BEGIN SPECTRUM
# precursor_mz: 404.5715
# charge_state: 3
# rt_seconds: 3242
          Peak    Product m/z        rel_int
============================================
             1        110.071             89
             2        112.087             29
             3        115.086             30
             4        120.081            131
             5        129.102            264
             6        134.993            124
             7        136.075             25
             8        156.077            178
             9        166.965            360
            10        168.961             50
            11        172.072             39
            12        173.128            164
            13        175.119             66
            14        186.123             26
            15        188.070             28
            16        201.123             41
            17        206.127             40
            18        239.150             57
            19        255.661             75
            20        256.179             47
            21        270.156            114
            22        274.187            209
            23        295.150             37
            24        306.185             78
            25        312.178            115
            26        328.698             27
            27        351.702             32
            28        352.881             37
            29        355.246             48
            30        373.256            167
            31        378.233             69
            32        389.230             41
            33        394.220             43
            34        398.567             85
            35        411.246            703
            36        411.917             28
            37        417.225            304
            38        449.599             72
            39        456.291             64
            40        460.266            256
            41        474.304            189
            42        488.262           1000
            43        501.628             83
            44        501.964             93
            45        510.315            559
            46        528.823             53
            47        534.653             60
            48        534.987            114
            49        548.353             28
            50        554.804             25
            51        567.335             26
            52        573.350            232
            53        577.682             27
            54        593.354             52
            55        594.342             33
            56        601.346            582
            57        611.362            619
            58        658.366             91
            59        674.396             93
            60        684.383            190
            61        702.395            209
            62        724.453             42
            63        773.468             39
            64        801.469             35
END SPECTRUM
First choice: [Acetyl]-ARFALTVVRH
P(correct): 99%
Other possibilities: none
Precursor mass error: -0.7 ppm; Share of listed intensity explained: 72%; Cleavages seen: 8 of 9; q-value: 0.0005; Protein match: Fructose-2,6-bisphosphatase TIGAR (TIGAR, Q9NQ88); Location: 2-11; Taxon: Homo sapiens; Measured neutral mass: 1210.693 Da; Stretches of unproven order: A1-R2
Annotation: 110.071 [imm(H)], 112.087 [imm(R-17)], 120.081 [imm(F)], 156.077 [y(1)], 173.128 [internal TV-28], 201.123 [internal TV], 206.127 [y(3)^2], 255.661 [y(4)^2], 256.179 [internal VR], 270.156 [b(2)], 295.150 [y(2)-17], 306.185 [y(5)^2], 312.178 [y(2)], 351.702 [b(6)^2], 355.246 [internal VVR], 389.230 [a(3)], 394.220 [y(3)-17], 398.567 [parent-18^3], 411.246 [y(3)], 417.225 [b(3)], 456.291 [internal TVVR], 460.266 [a(4)], 488.262 [b(4)], 510.315 [y(4)], 528.823 [b(9)^2], 573.350 [a(5)], 593.354 [y(5)-18], 601.346 [b(5)], 611.362 [y(5)], 674.396 [a(6)], 684.383 [b(6)-18], 702.395 [b(6)], 724.453 [y(6)], 773.468 [a(7)], 801.469 [b(7)]

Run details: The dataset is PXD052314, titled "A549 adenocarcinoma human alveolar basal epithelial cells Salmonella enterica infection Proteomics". The study's record names Escherichia coli and Homo sapiens. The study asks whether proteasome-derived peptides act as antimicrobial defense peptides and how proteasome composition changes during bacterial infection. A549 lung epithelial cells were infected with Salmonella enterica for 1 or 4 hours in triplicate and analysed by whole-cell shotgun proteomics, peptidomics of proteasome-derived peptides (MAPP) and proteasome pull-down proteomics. Sample details: strain: A549; material: cells. Keep in mind that nobody digested this sample with a protease before measuring it. Peptides were fragmented with HCD and the spectra were recorded on Orbitrap Exploris 480.